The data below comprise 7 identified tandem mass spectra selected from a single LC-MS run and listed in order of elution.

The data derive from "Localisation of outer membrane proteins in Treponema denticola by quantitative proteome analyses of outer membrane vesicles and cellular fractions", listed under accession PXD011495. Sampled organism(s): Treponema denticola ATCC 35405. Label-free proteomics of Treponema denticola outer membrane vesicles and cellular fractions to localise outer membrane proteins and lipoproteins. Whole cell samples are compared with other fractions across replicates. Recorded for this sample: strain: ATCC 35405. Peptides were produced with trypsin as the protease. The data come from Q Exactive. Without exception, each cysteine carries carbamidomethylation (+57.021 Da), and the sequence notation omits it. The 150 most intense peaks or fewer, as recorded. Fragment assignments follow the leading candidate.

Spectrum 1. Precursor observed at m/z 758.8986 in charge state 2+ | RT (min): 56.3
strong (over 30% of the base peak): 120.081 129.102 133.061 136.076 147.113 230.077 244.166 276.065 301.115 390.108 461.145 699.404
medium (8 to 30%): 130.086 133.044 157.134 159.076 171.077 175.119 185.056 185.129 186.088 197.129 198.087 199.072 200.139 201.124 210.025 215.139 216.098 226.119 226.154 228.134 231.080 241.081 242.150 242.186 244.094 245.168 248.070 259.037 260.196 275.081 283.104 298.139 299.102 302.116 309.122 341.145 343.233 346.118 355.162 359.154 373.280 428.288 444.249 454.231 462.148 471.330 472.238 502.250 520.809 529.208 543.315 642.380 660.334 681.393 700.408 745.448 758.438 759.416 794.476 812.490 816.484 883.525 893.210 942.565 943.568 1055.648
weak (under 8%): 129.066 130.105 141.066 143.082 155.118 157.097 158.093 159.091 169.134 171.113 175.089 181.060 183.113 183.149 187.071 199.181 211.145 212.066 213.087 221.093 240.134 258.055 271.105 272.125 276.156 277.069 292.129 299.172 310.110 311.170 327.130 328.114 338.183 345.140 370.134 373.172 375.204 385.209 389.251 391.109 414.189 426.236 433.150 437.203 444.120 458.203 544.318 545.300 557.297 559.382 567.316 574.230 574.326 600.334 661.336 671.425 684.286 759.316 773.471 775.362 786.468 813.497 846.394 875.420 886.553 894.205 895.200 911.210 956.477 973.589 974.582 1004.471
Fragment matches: {"147.11": "y1 +K", "244.17": "y2 +P", "343.23": "y3 +V", "471.33": "y4 +K", "786.47": "y7 +DSI", "942.57": "y9 +GV", "1055.65": "y10 +L", "276.07": "b2 +DC", "390.11": "b3 +N", "461.15": "b4 +A", "574.23": "b5 +L", "129.10": "y1-H2O", "130.09": "y1-NH3", "226.15": "y2-H2O", "258.06": "b2-H2O", "444.12": "b4-NH3", "248.07": "a2", "433.15": "a4", "242.15": "internal ALG", "272.13": "internal GVD", "299.17": "internal NAL", "346.12": "internal CNA", "359.15": "internal GVDS", "385.21": "internal LGVD", "428.29": "internal SIKV", "444.25": "internal DSIK", "133.04": "imm(C(cam))", "130.11": "y1-H2O 13C", "245.17": "y2 13C", "277.07": "b2 13C", "391.11": "b3 13C", "462.15": "b4 13C", "943.57": "y9 13C"}
Proposed peptide: DCNALGVDSIKVPK via the M+1 peak
Assignment confidence: 99%

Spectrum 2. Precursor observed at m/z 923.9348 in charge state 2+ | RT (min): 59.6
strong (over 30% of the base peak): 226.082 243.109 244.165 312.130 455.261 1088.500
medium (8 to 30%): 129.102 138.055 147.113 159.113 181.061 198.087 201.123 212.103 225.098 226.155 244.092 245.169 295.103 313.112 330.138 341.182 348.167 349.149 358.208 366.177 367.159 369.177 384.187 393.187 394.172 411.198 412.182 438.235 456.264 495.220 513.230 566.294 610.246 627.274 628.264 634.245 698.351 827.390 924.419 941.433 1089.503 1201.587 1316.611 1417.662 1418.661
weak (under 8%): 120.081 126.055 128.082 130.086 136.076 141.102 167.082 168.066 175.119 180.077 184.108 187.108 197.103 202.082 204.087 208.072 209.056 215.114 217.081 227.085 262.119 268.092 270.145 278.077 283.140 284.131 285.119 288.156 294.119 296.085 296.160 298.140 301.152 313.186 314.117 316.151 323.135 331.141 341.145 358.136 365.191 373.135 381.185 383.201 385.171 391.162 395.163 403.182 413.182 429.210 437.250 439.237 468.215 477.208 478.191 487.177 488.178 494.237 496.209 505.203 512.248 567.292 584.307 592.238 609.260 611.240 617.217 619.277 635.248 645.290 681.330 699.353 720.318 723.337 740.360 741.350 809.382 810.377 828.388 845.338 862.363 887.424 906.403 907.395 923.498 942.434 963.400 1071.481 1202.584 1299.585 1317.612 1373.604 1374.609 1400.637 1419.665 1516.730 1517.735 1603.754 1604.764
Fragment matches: {"147.11": "y1 +K", "244.17": "y2 +P", "358.21": "y3 +N", "455.26": "y4 +P", "584.31": "y5 +E", "698.35": "y6 +N", "827.39": "y7 +E", "941.43": "y8 +N", "1088.50": "y9 +F", "1201.59": "y10 +I", "1316.61": "y11 +D", "1417.66": "y12 +T", "1516.73": "y13 +V", "1603.75": "y14 +S", "243.11": "b2 +QN", "330.14": "b3 +S", "429.21": "b4 +V", "645.29": "b6 +TD", "129.10": "y1-H2O", "130.09": "y1-NH3", "226.16": "y2-H2O", "341.18": "y3-NH3", "437.25": "y4-H2O", "438.24": "y4-NH3", "566.29": "y5-H2O", "809.38": "y7-H2O", "1071.48": "y9-NH3", "1299.59": "y11-NH3", "1400.64": "y12-NH3", "225.10": "b2-H2O", "226.08": "b2-NH3", "312.13": "b3-H2O", "313.11": "b3-NH3", "411.20": "b4-H2O", "412.18": "b4-NH3", "512.25": "b5-H2O", "513.23": "b5-NH3", "627.27": "b6-H2O", "628.26": "b6-NH3", "740.36": "b7-H2O", "887.42": "b8-H2O", "1373.60": "b12-H2O", "215.11": "a2", "159.11": "internal SV-CO", "184.11": "internal PN-CO", "187.11": "internal SV", "201.12": "internal VT", "202.08": "internal NS", "212.10": "internal PN", "217.08": "internal TD", "244.09": "internal NE", "262.12": "internal FN", "270.15": "internal SVT-H2O", "283.14": "internal NSV-H2O", "288.16": "internal SVT", "298.14": "internal VTD-H2O", "301.15": "internal NSV", "316.15": "internal VTD", "323.14": "internal NEP-H2O", "341.15": "internal NEP", "358.14": "internal NEN", "373.14": "internal ENE", "391.16": "internal FNE", "403.18": "internal SVTD", "487.18": "internal NENE", "505.20": "internal FNEN", "120.08": "imm(F)", "227.09": "b2-NH3 13C", "245.17": "y2 13C", "314.12": "b3-NH3 13C", "331.14": "b3 13C", "413.18": "b4-NH3 13C", "439.24": "y4-NH3 13C", "456.26": "y4 13C", "488.18": "internal NENE 13C", "567.29": "y5-H2O 13C", "699.35": "y6 13C", "828.39": "y7 13C", "942.43": "y8 13C", "1089.50": "y9 13C", "1202.58": "y10 13C", "1317.61": "y11 13C", "1374.61": "b12-H2O 13C", "1418.66": "y12 13C", "1419.67": "y12 13C2", "1517.74": "y13 13C", "1604.76": "y14 13C"}
Proposed peptide: QNSVTDIFNENEPNPK via the M+1 peak
Assignment confidence: 99%

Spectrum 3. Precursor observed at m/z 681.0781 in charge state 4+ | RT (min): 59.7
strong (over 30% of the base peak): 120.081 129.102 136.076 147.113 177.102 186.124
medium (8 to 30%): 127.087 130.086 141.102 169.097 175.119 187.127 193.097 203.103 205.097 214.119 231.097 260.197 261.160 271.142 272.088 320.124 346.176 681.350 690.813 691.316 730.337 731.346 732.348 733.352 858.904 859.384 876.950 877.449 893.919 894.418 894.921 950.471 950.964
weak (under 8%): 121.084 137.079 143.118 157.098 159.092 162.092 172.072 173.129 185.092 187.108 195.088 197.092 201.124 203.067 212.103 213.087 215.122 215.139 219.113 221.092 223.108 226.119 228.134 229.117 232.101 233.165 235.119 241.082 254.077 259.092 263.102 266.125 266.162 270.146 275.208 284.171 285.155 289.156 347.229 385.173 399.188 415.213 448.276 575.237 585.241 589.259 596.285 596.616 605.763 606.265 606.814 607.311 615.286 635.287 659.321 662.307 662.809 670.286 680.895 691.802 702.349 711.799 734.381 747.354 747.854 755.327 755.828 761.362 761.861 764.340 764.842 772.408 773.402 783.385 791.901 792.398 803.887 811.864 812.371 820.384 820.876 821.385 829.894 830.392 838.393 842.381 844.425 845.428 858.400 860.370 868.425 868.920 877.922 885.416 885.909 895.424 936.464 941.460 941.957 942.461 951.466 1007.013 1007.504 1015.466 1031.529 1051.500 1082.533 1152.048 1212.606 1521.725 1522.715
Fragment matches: {"147.11": "y1 +K", "260.20": "y2 +L", "347.23": "y3 +S", "448.28": "y4 +T", "1212.61": "y10", "1521.73": "y13 +GHD", "761.36": "y13 2+", "829.89": "y14 2+ +H", "858.40": "y15 2+ +G", "893.92": "y16 2+ +A", "596.29": "y16 3+", "1007.01": "y18 2+ +LI", "214.12": "b2 +NV", "271.14": "b3 +G", "820.38": "b8", "811.86": "b16 2+", "129.10": "y1-H2O", "130.09": "y1-NH3", "197.09": "b2-NH3", "186.12": "a2", "157.10": "internal VG", "173.13": "internal SL-CO", "177.10": "internal GF-CO", "195.09": "internal GH", "201.12": "internal SL", "203.07": "internal DS", "205.10": "internal GF", "263.10": "internal FD", "266.13": "internal AGH", "320.12": "internal GFD", "120.08": "imm(F)", "136.08": "imm(Y)", "121.08": "imm(F) 13C", "137.08": "imm(Y) 13C", "187.13": "a2 13C", "215.12": "b2 13C", "596.62": "y16 3+ 13C", "761.86": "y13 2+ 13C", "812.37": "b16 2+ 13C", "821.39": "b8 13C", "830.39": "y14 2+ 13C", "858.90": "y15 2+ 13C", "894.42": "y16 2+ 13C", "894.92": "y16 2+ 13C2", "895.42": "y16 2+ 13C3"}
Proposed peptide: NVGFDSSLIAGHGHDDRVCAYTSLK via the M+2 peak
Assignment confidence: 99%

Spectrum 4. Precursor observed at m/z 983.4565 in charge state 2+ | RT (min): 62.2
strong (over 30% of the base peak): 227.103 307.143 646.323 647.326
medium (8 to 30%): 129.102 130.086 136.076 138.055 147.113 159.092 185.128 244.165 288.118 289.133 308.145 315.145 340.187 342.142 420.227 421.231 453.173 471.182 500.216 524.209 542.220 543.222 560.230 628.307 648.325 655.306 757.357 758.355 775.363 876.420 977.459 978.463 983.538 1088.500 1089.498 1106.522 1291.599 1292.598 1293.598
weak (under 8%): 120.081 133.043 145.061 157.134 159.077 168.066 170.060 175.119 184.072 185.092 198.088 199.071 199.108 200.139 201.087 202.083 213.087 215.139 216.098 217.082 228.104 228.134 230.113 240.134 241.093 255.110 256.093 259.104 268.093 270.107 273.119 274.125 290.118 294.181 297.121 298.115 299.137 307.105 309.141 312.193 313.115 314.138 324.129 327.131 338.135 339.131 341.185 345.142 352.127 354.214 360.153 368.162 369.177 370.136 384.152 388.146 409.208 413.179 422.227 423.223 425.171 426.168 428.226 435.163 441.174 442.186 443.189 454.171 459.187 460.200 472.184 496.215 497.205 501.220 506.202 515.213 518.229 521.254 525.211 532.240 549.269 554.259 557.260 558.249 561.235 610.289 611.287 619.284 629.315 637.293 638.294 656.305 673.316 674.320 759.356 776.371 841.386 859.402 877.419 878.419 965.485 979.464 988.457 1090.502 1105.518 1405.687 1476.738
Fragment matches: {"147.11": "y1 +K", "307.14": "y2 +C", "420.23": "y3 +I", "549.27": "y4 +E", "646.32": "y5 +P", "775.36": "y6 +E", "876.42": "y7 +T", "977.46": "y8 +T", "1105.52": "y9 +Q", "1291.60": "y10 +W", "159.08": "b2 +TG", "216.10": "b3 +G", "273.12": "b4 +G", "360.15": "b5 +S", "560.23": "b7 +EA", "673.32": "b8 +L", "859.40": "b9 +W", "1088.50": "b11 +QT", "129.10": "y1-H2O", "130.09": "y1-NH3", "289.13": "y2-H2O", "290.12": "y2-NH3", "532.24": "y4-NH3", "628.31": "y5-H2O", "757.36": "y6-H2O", "637.29": "y10-H2O 2+", "198.09": "b3-H2O", "255.11": "b4-H2O", "342.14": "b5-H2O", "471.18": "b6-H2O", "542.22": "b7-H2O", "655.31": "b8-H2O", "841.39": "b9-H2O", "145.06": "internal GS", "157.13": "internal AL-CO", "184.07": "internal GGS-H2O", "185.13": "internal AL", "199.07": "internal SE-H2O", "199.11": "internal EP-CO", "201.09": "internal EA", "202.08": "internal GGS", "217.08": "internal SE", "227.10": "internal EP", "230.11": "internal QT", "259.10": "internal GGGS", "270.11": "internal SEA-H2O", "288.12": "internal SEA", "315.15": "internal WQ", "340.19": "internal PEI", "345.14": "internal GSEA", "428.23": "internal LWQ", "460.20": "internal QTTE", "500.22": "internal PEIC", "133.04": "imm(C(cam))", "159.09": "imm(W)", "228.10": "internal EP 13C", "308.15": "y2 13C", "421.23": "y3 13C", "472.18": "b6-H2O 13C", "501.22": "internal PEIC 13C", "543.22": "b7-H2O 13C", "561.24": "b7 13C", "629.32": "y5-H2O 13C", "647.33": "y5 13C", "648.33": "y5 13C2", "656.31": "b8-H2O 13C", "674.32": "b8 13C", "758.36": "y6-H2O 13C", "759.36": "y6-H2O 13C2", "776.37": "y6 13C", "877.42": "y7 13C", "878.42": "y7 13C2", "978.46": "y8 13C", "979.46": "y8 13C2", "1089.50": "b11 13C", "1090.50": "b11 13C2", "1106.52": "y9 13C", "1292.60": "y10 13C", "1293.60": "y10 13C2"}
Proposed peptide: TGGGSEALWQTTEPEICK via the M+2 peak
Assignment confidence: 98%

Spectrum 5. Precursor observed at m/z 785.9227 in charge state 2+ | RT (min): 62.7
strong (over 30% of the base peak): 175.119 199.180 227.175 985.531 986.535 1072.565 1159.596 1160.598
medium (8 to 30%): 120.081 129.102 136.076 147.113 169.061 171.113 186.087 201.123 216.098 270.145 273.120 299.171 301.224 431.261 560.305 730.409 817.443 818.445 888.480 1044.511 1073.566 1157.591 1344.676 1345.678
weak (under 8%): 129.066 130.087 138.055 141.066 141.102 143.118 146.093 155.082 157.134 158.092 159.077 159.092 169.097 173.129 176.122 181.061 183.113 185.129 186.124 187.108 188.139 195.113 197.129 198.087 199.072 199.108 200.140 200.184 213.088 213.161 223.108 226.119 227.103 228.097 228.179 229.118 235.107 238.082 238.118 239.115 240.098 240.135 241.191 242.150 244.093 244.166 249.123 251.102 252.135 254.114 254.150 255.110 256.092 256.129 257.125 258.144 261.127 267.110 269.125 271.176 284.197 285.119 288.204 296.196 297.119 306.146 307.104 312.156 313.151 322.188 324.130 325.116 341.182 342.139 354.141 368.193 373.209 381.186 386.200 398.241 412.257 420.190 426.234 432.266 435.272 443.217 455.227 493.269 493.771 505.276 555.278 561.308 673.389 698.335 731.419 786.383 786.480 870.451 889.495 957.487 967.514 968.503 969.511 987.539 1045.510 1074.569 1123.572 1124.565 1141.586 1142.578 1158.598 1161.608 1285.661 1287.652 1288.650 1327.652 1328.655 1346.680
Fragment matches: {"175.12": "y1 +R", "288.20": "y2 +I", "431.26": "y3 +E[Methyl]", "560.31": "y4 +E", "673.39": "y5 +I", "730.41": "y6 +G", "817.44": "y7 +S", "888.48": "y8 +A", "985.53": "y9 +P", "493.27": "y9 2+", "1072.57": "y10 +S", "1159.60": "y11 +S", "1287.65": "y12 +Q", "1344.68": "y13 +G", "227.18": "b2 +IL", "284.20": "b3 +G", "412.26": "b4 +Q", "158.09": "y1-NH3", "271.18": "y2-NH3", "967.51": "y9-H2O", "968.50": "y9-NH3", "1141.59": "y11-H2O", "1327.65": "y13-NH3", "1123.57": "b12-NH3", "199.18": "a2", "141.07": "internal AS-H2O", "141.10": "internal PA-CO", "143.12": "internal LG-CO", "159.08": "internal AS", "169.10": "internal PA", "171.11": "internal LG", "186.09": "internal GQ", "198.09": "internal QS-H2O", "216.10": "internal QS", "238.12": "internal SPA-H2O", "240.14": "internal SGI-H2O", "255.11": "internal GQS-H2O", "256.13": "internal SPA", "258.14": "internal SGI", "273.12": "internal GQS", "299.17": "internal LGQ", "313.15": "internal PASG", "386.20": "internal LGQS", "426.23": "internal PASGI", "443.22": "internal GIEE[Methyl]", "555.28": "internal PASGIE", "176.12": "y1 13C", "200.18": "a2 13C", "228.18": "b2 13C", "432.27": "y3 13C", "493.77": "y9 2+ 13C", "561.31": "y4 13C", "731.42": "y6 13C", "818.45": "y7 13C", "969.51": "y9-NH3 13C", "986.54": "y9 13C", "987.54": "y9 13C2", "1073.57": "y10 13C", "1074.57": "y10 13C2", "1160.60": "y11 13C", "1161.61": "y11 13C2", "1288.65": "y12 13C", "1328.66": "y13-NH3 13C", "1345.68": "y13 13C", "1346.68": "y13 13C2"}
Proposed peptide: ILGQSSPASGIEE[Methyl]IR
Assignment confidence: 85%

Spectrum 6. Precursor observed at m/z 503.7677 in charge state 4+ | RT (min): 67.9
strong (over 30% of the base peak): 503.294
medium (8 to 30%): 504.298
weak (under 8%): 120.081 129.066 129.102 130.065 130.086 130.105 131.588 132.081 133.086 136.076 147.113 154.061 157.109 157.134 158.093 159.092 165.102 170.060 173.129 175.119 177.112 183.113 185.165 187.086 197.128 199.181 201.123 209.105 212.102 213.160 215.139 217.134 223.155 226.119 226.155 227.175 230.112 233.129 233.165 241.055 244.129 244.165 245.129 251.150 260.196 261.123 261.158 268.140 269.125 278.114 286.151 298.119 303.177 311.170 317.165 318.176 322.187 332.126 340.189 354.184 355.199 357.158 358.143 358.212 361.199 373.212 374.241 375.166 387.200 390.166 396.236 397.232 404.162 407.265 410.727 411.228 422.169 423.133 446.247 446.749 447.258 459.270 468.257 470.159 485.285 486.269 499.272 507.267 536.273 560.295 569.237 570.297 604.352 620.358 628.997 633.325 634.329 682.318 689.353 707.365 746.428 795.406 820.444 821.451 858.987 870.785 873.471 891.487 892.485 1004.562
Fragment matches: {"147.11": "y1 +K", "244.17": "y2 +P", "373.21": "y3 +E", "536.27": "y4 +Y", "633.33": "y5 +P", "317.17": "y5 2+", "209.11": "b2 +AH", "322.19": "b3 +I", "560.30": "b5 +HT", "707.37": "b6 +F", "354.18": "b6 2+", "820.44": "b7 +L", "410.73": "b7 2+", "891.49": "b8 +A", "446.25": "b8 2+", "1004.56": "b9 +I", "129.10": "y1-H2O", "130.09": "y1-NH3", "226.16": "y2-H2O", "355.20": "y3-H2O", "689.35": "b6-H2O", "873.47": "b8-H2O", "375.17": "internal PYN", "390.17": "internal PYE", "120.08": "imm(F)", "136.08": "imm(Y)", "130.11": "y1-H2O 13C", "411.23": "b7 2+ 13C", "446.75": "b8 2+ 13C", "634.33": "y5 13C", "821.45": "b7 13C", "892.49": "b8 13C"}
Proposed peptide: AHIHTFLAIPYNPYEPK via the M+1 peak
Assignment confidence: 99%

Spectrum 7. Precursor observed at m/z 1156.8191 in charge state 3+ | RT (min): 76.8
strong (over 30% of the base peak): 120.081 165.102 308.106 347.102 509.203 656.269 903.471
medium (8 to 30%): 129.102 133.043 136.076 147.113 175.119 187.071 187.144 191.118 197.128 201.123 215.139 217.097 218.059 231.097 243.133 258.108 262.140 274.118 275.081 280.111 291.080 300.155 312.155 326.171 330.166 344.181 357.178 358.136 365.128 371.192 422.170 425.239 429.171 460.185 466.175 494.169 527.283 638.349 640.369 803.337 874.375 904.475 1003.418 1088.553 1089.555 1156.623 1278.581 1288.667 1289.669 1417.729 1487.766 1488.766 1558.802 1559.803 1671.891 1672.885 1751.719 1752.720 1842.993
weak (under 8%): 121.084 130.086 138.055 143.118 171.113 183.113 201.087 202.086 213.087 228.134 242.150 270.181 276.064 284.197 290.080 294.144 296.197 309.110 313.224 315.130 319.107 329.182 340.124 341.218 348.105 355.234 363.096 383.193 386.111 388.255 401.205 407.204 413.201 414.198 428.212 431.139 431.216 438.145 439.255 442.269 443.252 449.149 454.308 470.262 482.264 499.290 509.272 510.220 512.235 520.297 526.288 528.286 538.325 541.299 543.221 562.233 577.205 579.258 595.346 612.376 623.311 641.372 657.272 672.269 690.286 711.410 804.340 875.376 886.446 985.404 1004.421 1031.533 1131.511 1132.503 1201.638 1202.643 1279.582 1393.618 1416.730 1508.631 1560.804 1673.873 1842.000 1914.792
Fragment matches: {"147.11": "y1 +K", "262.14": "y2 +D", "422.17": "y3 +C", "509.20": "y4 +S", "656.27": "y5 +F", "803.34": "y6 +F", "874.38": "y7 +A", "1003.42": "y8 +E", "1131.51": "y9 +K", "1278.58": "y10 +F", "1393.62": "y11 +D", "1508.63": "y12 +D", "1751.72": "y15 +GGE", "1914.79": "y16 +Y", "308.11": "b2 +FC", "365.13": "b3 +G", "494.17": "b4 +E", "129.10": "y1-H2O", "130.09": "y1-NH3", "985.40": "y8-H2O", "690.29": "b6-H2O", "280.11": "a2", "466.18": "a4", "300.16": "internal GEL", "312.16": "internal TEV-H2O", "326.17": "internal ELT-H2O", "329.18": "internal KEA", "330.17": "internal TEV", "344.18": "internal ELT", "347.10": "internal CGE", "363.10": "internal SCD", "401.21": "internal GELT", "431.22": "internal TEVT", "438.15": "internal CNY", "443.25": "internal LTEV", "460.19": "internal CGEL", "120.08": "imm(F)", "133.04": "imm(C(cam))", "136.08": "imm(Y)", "121.08": "imm(F) 13C", "309.11": "b2 13C", "348.11": "internal CGE 13C", "657.27": "y5 13C", "804.34": "y6 13C", "875.38": "y7 13C", "1004.42": "y8 13C", "1279.58": "y10 13C", "1752.72": "y15 13C"}
Proposed peptide: FCGELTEVTLECNYGGEDDFKEAFFSCDK via the M+1 peak
Assignment confidence: 98%